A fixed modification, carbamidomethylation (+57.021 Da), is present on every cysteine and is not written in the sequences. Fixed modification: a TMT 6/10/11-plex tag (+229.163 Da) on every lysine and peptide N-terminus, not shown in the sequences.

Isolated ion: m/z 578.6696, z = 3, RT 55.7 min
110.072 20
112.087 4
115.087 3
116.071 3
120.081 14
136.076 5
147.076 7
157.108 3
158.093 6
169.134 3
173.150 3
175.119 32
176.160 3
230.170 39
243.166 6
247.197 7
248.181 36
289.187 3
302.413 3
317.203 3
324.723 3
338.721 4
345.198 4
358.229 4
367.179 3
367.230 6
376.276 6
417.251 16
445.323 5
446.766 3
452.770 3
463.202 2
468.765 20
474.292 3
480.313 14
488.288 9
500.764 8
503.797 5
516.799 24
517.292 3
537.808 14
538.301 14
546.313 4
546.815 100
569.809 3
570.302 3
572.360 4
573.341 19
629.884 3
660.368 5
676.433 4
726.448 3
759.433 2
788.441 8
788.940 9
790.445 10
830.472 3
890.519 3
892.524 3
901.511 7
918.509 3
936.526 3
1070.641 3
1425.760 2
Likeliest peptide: MKDAAVAIVSDR [firm, 99%]
Mods: only the fixed ones
Monoisotopic mass: 1732.9911 Da
Mass error: -2.4 ppm
Bonds covered: 7 of 11
Peak annotations:
m/z 175.119: y1+
m/z 660.368: y6+
m/z 759.433: y7+
m/z 830.472: y8+
m/z 901.511: y9+
m/z 417.251: b3++
m/z 452.770: b4++
m/z 488.288: b5++
m/z 573.341: b7++
m/z 629.884: b8++
m/z 157.108: y1-H2O+
m/z 158.093: y1-NH3+
m/z 112.087: immonium R-NH3
m/z 230.170: cleaved tag

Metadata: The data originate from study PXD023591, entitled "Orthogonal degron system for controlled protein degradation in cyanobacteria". The biological material was derived from Synechococcus elongatus PCC 7942 = FACHB-805. Sample conditions: strain: PCC 7942; method: TMT labelling, nanoLC-MS/MS Q Exactive HF-X, HCD DDA; mixed conditions: uninduced, 2 h induced, 4 h induced degron system (3 replicates each). Digestion protease: trypsin.